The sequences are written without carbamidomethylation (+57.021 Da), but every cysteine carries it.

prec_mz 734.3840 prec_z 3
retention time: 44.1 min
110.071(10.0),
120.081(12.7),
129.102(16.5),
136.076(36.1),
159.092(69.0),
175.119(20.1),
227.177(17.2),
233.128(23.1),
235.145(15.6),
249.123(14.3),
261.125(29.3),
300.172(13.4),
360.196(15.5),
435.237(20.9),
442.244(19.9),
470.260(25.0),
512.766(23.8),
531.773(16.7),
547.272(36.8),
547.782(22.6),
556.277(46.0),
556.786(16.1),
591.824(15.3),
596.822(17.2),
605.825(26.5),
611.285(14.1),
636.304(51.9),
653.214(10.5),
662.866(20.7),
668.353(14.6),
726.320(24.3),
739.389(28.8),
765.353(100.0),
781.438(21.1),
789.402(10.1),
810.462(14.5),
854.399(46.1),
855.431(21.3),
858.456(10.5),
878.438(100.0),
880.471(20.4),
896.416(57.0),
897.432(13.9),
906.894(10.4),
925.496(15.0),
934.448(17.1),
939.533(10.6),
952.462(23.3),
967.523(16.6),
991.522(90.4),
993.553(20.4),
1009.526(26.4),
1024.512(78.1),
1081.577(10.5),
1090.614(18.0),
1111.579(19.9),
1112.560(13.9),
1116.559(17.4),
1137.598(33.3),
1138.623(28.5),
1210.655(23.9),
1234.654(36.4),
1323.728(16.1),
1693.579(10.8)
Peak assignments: imm. Y = 136.076, imm. W = 159.092, y1 = 175.119, internal LL = 227.177, internal PY-CO = 233.128, internal PY = 261.125, internal LW = 300.172, y3 = 435.237, b3 = 442.244, b8(2+) = 512.766, b9-H2O(2+) = 547.272, b9(2+) = 556.277, b10(2+) = 605.825, y5 = 636.304, y6 = 765.353, y7 = 878.438, y15(2+) = 880.471, y8 = 991.522, b8 = 1024.512, y11 = 1234.654, b11 = 1323.728
Possible peptides: {"[+42.0106]-RKDPELWGSVLLESNPYR": "99%"}
Modified residues: acetylation on the N-terminus; Chemical formula: C99H153N27O30; Monoisotopic mass: 2200.1277 Da; Error: +1.1 ppm; Intensity explained: 52%; Bonds covered: 10 of 17; Protein match: Clathrin heavy chain 1 (CLTC, Q00610); Protein's organism: Homo sapiens

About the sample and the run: Biological source: Homo sapiens. The protease used was trypsin. Fragmentation technique: HCD.